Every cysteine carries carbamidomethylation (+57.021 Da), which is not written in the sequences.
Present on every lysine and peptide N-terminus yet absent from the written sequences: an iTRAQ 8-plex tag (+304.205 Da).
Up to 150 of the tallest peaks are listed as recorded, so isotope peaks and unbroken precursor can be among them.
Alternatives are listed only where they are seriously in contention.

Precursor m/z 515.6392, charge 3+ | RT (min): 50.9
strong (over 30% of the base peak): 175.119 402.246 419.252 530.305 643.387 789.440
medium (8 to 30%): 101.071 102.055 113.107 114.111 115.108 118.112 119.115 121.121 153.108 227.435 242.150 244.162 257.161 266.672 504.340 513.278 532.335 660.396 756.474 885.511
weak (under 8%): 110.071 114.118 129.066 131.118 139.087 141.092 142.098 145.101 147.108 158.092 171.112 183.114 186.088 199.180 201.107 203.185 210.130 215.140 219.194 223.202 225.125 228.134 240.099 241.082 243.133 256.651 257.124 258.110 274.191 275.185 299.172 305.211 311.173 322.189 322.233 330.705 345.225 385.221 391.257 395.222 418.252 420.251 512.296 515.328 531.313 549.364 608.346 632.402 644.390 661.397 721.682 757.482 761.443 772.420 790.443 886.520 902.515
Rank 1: NLQEILQGAVR
How sure: very high, 99%
Competing matches: none found
PTMs: only the fixed ones | Molecular formula: C60[13C]7H117N20[15N]O20 | Theoretical neutral mass: 1543.8989 Da | Mass error: -2.0 ppm | Explained intensity: 80% | Cleavages seen: 10 of 10 | Measured neutral mass: 1543.896 Da | Order taken from the database: none
Peaks accounted for: [(175.119, "y1"), (274.191, "y2"), (345.225, "y3"), (402.246, "y4"), (530.305, "y5"), (643.387, "y6"), (756.474, "y7"), (885.511, "y8"), (419.252, "b1"), (532.335, "b2"), (660.396, "b3"), (789.440, "b4"), (902.515, "b5"), (158.092, "y1-NH3"), (257.161, "y2-NH3"), (385.221, "y4-NH3"), (513.278, "y5-NH3"), (772.420, "b4-NH3"), (391.257, "a1"), (504.340, "a2"), (632.402, "a3"), (761.443, "a4"), (129.066, "GA internal"), (171.112, "AV internal"), (186.088, "QG internal"), (215.140, "EI-CO internal"), (225.125, "EI-H2O internal"), (228.134, "GAV internal"), (240.099, "QE-H2O internal"), (242.150, "LQ internal"), (243.133, "EI internal"), (257.124, "QGA internal"), (258.110, "QE internal"), (299.172, "LQG internal"), (101.071, "immonium Q"), (102.055, "immonium E"), (305.211, "tag ion"), (113.107, "reporter"), (114.111, "reporter"), (114.118, "reporter"), (115.108, "reporter"), (118.112, "reporter"), (119.115, "reporter"), (121.121, "reporter"), (420.251, "b1 M+1"), (531.313, "y5 M+1"), (644.390, "y6 M+1"), (661.397, "b3 M+1"), (757.482, "y7 M+1"), (790.443, "b4 M+1"), (886.520, "y8 M+1")]

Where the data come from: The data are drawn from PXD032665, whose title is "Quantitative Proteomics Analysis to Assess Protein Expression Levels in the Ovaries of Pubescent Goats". Sample from Capra hircus. Sample details: strain: Anhui white goat; material: ovary; itraq mix: prepubertal and pubertal ovaries. Enzyme used for proteolysis: trypsin. Tandem mass spectra were obtained on Q Exactive HF.